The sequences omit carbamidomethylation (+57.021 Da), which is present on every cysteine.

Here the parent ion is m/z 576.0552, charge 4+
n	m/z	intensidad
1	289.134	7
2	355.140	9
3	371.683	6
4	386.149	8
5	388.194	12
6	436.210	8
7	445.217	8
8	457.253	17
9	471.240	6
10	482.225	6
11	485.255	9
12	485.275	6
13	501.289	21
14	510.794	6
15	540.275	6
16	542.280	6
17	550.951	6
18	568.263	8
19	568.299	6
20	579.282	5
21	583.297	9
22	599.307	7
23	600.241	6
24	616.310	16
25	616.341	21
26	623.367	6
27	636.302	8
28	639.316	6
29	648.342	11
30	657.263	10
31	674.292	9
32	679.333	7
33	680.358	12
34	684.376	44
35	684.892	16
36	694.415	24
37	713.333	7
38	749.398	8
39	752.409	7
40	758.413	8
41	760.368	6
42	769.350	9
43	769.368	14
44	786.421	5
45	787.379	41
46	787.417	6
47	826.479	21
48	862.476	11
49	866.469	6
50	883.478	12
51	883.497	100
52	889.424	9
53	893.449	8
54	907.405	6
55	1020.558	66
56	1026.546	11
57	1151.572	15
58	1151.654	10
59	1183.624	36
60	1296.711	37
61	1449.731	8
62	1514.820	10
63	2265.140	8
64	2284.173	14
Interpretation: CKVIDNGFAIYHGPINQNLK (high)
Molecular formula: C103H161N29O29S | Theoretical neutral mass: 2300.1736 Da | Precursor error: +7.9 ppm | Matched intensity: 54% | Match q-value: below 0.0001 | Order taken from the database: C1-K2, V3-I4, P14-I15, N16-K20
Matched peaks:
mz,ion
616.341,y5
826.479,y7 +PI
883.497,y8 +G
1020.558,y9 +H
1183.624,y10 +Y
1296.711,y11 +I
684.376,y12++ +A
1514.820,y13 +F
786.421,y14++ +G
289.134,b2 +CK
501.289,b4 +VI
616.310,b5 +D
787.379,b7 +NG
485.275,y4-NH3
599.307,y5-NH3
866.469,y8-NH3
749.398,y13-NH3++
713.333,b6-NH3
769.368,b7-H2O

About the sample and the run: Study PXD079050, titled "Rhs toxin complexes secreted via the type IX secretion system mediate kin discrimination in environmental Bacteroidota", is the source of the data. The sample was sourced from Chryseobacterium nematophagum. Conditions of this sample: material: culture supernatant (secreted proteins); genotype: wild type; time: overnight culture; extract: TCA precipitation. Protease for the digest: trypsin. MS/MS acquired on timsTOF HT.